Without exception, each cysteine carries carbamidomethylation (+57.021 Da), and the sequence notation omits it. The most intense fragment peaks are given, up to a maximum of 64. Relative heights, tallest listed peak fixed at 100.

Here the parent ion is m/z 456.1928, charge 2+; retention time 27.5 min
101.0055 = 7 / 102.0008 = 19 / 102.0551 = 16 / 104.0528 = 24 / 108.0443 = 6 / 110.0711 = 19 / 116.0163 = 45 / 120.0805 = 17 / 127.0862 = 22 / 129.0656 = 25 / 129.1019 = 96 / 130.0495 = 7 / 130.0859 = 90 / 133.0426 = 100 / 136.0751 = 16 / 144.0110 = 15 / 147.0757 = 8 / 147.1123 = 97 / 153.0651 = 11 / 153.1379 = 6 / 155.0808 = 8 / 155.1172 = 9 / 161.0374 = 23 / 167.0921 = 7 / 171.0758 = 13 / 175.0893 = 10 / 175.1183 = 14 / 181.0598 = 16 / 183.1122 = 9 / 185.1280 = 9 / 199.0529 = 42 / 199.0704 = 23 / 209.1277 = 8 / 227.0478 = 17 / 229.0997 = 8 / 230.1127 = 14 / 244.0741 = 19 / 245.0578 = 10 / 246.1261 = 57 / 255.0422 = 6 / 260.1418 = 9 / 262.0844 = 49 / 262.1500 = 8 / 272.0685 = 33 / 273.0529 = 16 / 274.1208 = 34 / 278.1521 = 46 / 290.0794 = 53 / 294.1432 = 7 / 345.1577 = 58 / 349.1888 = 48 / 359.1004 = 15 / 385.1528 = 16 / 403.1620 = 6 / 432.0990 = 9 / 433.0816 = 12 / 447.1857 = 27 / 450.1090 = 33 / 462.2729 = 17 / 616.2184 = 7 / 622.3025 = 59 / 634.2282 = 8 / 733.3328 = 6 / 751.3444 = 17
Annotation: 147.1123 y1 | 278.1521 y2 | 349.1888 y3 | 462.2729 y4 | 622.3025 y5 | 751.3444 y6 | 290.0794 b2 | 450.1090 b3 | 634.2282 b5 | 129.1019 y1-H2O | 130.0859 y1-NH3 | 260.1418 y2-H2O | 733.3328 y6-H2O | 272.0685 b2-H2O | 432.0990 b3-H2O | 616.2184 b5-H2O | 133.0426 a1 | 262.0844 a2 | 447.1857 precursor-H2O(2+) | 185.1280 internal LA | 246.1261 internal CL-CO | 274.1208 internal CL | 345.1577 internal CLA | 385.1528 internal ECL-H2O | 403.1620 internal ECL | 102.0551 immonium E | 104.0528 immonium M
Rank 1: CECLAMK
Posterior probability: 0.99
Close rivals: none in contention
Modified residues: only the fixed ones
Matched intensity: 66%
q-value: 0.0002
Order not shown by the fragments: none

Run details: Biological source: Brugia malayi. Conditions of this sample: material: microfilariae; time: microfilariae; treatment: PNGase F deglycosylation in 18O water; extract: total tryptic peptides (no enrichment). Proteolysis: trypsin. Instrument = Q Exactive; fragmentation = HCD.